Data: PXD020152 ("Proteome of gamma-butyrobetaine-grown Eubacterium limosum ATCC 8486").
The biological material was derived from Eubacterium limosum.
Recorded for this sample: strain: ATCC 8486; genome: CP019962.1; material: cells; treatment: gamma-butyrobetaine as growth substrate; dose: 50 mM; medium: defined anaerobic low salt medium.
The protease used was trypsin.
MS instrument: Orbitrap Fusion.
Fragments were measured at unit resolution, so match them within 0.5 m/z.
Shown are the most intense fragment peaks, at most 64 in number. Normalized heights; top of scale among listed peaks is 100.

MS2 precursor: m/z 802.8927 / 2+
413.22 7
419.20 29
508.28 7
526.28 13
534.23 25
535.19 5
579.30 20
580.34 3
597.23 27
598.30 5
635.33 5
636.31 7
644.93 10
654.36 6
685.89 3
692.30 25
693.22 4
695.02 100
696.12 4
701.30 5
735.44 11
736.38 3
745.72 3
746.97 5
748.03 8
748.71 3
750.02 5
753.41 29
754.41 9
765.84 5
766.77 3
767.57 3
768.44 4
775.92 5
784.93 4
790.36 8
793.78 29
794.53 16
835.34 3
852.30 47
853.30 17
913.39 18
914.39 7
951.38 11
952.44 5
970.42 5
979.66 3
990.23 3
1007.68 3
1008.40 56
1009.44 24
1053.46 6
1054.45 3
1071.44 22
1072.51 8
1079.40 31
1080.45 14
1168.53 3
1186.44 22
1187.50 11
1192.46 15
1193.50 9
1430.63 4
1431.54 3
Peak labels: 419.20 = y3; 534.23 = y4; 635.33 = y5; 692.30 = y6; 852.30 = y7; 951.38 = y8; 1008.40 = y9; 1079.40 = y10; 1192.46 = y11; 695.02 = y13^2; 413.22 = b4; 526.28 = b5; 597.23 = b6; 654.36 = b7; 753.41 = b8; 913.39 = b9; 970.42 = b10; 1071.44 = b11; 1186.44 = b12; 1430.63 = b14; 835.34 = y7-NH3; 508.28 = b5-H2O; 579.30 = b6-H2O; 636.31 = b7-H2O; 735.44 = b8-H2O; 1053.46 = b11-H2O; 1168.53 = b12-H2O; 793.78 = p-H2O^2; 535.19 = y4 iso1; 580.34 = b6-H2O iso1; 598.30 = b6 iso1; 693.22 = y6 iso1; 736.38 = b8-H2O iso1; 754.41 = b8 iso1; 853.30 = y7 iso1; 914.39 = b9 iso1; 1009.44 = y9 iso1; 1054.45 = b11-H2O iso1; 1072.51 = b11 iso1; 1080.45 = y10 iso1; 1187.50 = b12 iso1; 1193.50 = y11 iso1; 1431.54 = b14 iso1
Interpretation: DTPVLAGVC[Carbamidomethyl]GTDPFR, 0.99
PTMs: carbamidomethylation on C9; Formula: C69H109N19O23S; Calculated mass: 1603.7664 Da; Precursor mass error: +2.7 ppm; Share of listed intensity explained: 87%; From protein: Phosphoenolpyruvate hydrolase family protein (B2M23_05605, A0AAC9QSX3); Position in protein: 87-101; Taxon: Eubacterium limosum